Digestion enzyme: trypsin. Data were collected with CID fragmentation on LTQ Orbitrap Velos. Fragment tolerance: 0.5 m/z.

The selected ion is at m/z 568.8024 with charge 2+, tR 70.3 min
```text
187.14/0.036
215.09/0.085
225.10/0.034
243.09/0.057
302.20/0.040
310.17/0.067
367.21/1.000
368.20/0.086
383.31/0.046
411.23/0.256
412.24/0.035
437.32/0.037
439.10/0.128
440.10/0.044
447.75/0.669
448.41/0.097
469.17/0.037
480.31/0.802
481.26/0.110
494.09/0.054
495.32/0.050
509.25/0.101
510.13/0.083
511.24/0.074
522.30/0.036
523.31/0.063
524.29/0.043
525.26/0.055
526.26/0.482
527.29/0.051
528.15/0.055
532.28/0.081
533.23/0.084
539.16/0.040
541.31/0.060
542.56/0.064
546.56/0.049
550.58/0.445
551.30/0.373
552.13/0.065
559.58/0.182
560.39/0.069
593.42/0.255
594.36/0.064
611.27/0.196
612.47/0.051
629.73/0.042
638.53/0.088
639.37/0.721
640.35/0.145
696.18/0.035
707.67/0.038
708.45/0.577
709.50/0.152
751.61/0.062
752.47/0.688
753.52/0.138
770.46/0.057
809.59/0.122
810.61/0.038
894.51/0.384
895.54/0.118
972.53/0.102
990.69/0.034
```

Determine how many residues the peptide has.
9 residues in total.

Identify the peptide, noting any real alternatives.
ELWDIIGYK
Confidence: confident

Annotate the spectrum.
367.21 = y3, 480.31 = y4, 639.37 = b5-H2O, 752.47 = b6-H2O, 447.75 = y7^2, 708.45 = y6, 526.26 = b4-H2O, 894.51 = y7, 411.23 = b3-H2O, 593.42 = y5, 709.50 = y6 M+1, 640.35 = b5-H2O M+1, 753.52 = b6-H2O M+1, 895.54 = y7 M+1, 481.26 = y4 M+1, 972.53 = b8-H2O, 368.20 = y3 M+1, 215.09 = a2, 310.17 = y2, 594.36 = y5 M+1, 243.09 = b2, 770.46 = b6, 527.29 = b4-H2O M+1, 225.10 = b2-H2O

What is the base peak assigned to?
Ion: y3. m/z: 367.21. Corresponds to the last 3 residues (GYK), charge 1+.

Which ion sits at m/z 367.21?
For m/z 367.21, the assignment is y3: the last 3 residues (GYK), charge 1+.

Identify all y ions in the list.
y2, y3, y4, y5, y6 and y7.

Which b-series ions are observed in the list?
b2 and b6.